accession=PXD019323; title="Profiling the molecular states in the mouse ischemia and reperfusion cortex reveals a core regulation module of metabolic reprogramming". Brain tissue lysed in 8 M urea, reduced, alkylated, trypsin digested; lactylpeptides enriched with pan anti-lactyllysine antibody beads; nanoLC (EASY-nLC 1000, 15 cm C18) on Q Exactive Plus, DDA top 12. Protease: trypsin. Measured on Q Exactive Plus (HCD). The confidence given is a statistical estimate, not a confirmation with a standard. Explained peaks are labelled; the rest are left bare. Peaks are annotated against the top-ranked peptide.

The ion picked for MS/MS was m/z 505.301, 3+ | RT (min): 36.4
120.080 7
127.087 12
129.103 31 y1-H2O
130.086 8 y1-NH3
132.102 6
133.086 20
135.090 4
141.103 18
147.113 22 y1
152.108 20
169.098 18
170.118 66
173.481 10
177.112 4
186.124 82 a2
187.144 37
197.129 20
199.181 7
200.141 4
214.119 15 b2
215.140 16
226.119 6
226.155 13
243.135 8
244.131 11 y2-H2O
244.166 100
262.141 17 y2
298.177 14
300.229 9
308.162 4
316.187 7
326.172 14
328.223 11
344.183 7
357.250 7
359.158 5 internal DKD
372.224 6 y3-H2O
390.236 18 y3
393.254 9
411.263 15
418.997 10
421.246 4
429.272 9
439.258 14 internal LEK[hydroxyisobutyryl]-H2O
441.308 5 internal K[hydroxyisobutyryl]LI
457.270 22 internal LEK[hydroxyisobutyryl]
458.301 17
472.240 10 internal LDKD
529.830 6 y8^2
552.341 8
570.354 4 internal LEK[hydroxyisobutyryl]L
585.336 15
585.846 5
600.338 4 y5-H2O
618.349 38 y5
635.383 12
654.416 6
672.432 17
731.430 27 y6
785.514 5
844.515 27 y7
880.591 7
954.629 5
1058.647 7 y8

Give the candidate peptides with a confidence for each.
NVLEK[hydroxyisobutyryl]LILDKDK (prob. 90%)

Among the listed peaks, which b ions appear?
b2.

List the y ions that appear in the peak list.
y1, y2, y3, y5, y6, y7 and y8.